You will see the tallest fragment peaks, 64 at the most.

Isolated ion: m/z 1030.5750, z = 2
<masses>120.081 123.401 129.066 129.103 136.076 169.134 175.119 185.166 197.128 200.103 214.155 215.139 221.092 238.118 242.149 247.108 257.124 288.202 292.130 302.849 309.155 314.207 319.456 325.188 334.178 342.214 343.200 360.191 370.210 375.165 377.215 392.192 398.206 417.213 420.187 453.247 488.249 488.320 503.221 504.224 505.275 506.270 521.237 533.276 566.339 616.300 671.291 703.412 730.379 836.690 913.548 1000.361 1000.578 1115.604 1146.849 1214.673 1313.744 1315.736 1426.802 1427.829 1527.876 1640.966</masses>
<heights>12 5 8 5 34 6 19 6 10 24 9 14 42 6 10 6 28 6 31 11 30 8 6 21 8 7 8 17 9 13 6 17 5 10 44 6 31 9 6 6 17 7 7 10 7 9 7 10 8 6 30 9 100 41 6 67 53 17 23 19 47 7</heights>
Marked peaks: y1 +R (175.12) | y2 +I (288.20) | y4 +SL (488.32) | y7 +SGA (703.41) | y9 +PI (913.55) | y10 +S (1000.58) | y11 +D (1115.60) | y12 +V (1214.67) | y13 +V (1313.74) | y15 +TL (1527.88) | y16 +I (1640.97) | b2 +YG (221.09) | b3 +A (292.13) | b4 +Q (420.19) | b5 +I (533.28) | b7-NH3 (730.38) | a4 (392.19) | a5 (505.28) | int GA (129.07) | int IT-H2O (197.13) | int AQ (200.10) | int QI-CO (214.16) | int IT (215.14) | int QI (242.15) | int GAQ (257.12) | int TLV (314.21) | int QIT-H2O (325.19) | int QIT (343.20) | int GAQI (370.21) | Y immonium (136.08)
Candidate: YGAQITLVVDSPISGASLIR (confidence 99%)
Monoisotopic mass: 2059.1314 Da
Matched intensity: 69%
Bond coverage: 13 of 19

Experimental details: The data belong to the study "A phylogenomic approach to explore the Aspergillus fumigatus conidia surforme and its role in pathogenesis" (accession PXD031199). Sample details: material: conidial surface peptides (trypsin shaving); medium: potato dextrose agar. The sample was digested using trypsin. Instrument used: Q Exactive HF.